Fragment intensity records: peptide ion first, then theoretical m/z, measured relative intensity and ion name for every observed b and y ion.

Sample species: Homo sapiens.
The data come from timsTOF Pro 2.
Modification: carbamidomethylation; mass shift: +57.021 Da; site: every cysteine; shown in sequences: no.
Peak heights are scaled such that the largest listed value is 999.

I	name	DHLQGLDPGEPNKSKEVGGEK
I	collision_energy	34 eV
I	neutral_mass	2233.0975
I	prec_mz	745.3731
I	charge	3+
1062.485 [345] b10
779.368 [559] b7
746.404 [166] y7
728.376 [820] y14^2+
586.817 [999] y11^2+
494.236 [553] b4
//

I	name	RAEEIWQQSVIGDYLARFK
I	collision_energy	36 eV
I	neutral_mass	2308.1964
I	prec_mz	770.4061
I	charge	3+
1524.817 [179] y13
1512.744 [195] b13
1396.758 [296] y12
1340.696 [293] b11
1268.700 [378] y11
1227.612 [273] b10
1181.668 [202] y10
1128.543 [199] b9
1082.599 [518] y9
1082.053 [361] b18^2+
1077.055 [247] y18^2+
1041.536 [319] y17^2+
1041.511 [182] b8
1008.518 [250] b17^2+
969.515 [888] y8
913.453 [439] b7
912.494 [238] y7
797.467 [299] y6
785.394 [303] b6
698.883 [775] y12^2+
634.854 [267] y11^2+
634.404 [462] y5
614.309 [290] b10^2+
599.315 [999] b5
591.338 [563] y10^2+
564.775 [306] b9^2+
541.803 [299] y9^2+
521.319 [127] y4
521.259 [426] b8^2+
486.231 [351] b4
457.230 [433] b7^2+
456.751 [394] y7^2+
450.282 [417] y3
399.237 [511] y6^2+
393.201 [488] b6^2+
//

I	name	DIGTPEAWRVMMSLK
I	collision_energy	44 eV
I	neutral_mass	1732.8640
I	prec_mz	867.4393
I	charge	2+
1587.766 [516] b14
1474.682 [508] b13
1347.691 [180] y11
1125.569 [475] b10
1121.596 [843] y9
1026.500 [508] b9
609.310 [761] y5
478.269 [843] y4
387.187 [999] b4
//